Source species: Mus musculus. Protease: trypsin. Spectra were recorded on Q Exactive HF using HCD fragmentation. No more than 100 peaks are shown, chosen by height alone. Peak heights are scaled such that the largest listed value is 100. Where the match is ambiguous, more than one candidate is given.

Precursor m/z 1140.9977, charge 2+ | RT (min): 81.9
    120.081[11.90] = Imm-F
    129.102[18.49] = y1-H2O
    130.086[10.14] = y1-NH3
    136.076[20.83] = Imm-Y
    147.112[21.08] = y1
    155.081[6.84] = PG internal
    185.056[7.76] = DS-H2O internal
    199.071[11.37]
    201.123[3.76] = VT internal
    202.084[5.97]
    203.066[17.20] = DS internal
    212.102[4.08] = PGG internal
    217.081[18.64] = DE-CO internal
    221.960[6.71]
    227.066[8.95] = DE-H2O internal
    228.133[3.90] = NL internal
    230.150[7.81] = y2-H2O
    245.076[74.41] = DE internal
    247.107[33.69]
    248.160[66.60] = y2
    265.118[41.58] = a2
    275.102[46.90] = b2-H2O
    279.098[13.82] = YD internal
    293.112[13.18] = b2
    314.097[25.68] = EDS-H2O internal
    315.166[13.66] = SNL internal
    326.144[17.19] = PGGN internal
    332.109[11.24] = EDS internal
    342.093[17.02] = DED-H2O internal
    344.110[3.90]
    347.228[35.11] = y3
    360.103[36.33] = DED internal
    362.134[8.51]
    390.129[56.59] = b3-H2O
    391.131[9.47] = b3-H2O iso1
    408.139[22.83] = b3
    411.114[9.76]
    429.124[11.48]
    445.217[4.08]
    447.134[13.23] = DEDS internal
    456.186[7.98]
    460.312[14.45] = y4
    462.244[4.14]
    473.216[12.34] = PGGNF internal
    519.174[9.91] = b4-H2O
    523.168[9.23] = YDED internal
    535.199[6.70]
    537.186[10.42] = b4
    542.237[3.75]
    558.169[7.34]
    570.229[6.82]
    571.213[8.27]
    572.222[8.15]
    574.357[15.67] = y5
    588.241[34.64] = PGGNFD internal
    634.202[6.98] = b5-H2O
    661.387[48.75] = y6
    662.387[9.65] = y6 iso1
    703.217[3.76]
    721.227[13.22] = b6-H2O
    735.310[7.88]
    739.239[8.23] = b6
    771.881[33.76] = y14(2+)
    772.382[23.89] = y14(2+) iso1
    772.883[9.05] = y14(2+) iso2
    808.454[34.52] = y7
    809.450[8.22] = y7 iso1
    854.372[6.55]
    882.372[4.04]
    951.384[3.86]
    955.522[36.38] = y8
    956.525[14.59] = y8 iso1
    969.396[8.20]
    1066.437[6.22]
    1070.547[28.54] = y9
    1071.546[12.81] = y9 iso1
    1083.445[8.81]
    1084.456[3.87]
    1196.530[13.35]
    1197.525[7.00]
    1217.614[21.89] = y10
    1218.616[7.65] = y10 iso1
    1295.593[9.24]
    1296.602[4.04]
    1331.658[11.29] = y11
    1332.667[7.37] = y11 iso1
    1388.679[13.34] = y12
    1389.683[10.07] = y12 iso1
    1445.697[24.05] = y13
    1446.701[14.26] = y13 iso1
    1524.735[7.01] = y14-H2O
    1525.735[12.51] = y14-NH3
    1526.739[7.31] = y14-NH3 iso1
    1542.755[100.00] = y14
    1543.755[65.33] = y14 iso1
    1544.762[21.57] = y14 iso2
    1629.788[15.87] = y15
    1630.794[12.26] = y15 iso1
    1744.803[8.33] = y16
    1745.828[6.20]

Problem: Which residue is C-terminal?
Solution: That is lysine (K).

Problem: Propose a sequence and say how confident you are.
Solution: EYDEDSPGGNFDFFSNLVTK
P(correct): 0.99
Next best: none found

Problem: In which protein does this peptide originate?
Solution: Epimerase family protein SDR39U1 (Sdr39u1, Q5M8N4), residues 119 to 138.

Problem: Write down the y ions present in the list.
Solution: y1, y2, y3, y4, y5, y6, y7, y8, y9, y10, y11, y12, y13, y14, y15 and y16.

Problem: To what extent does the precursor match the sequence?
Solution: -2.2 ppm, based on a calculated m/z of 1141.0002.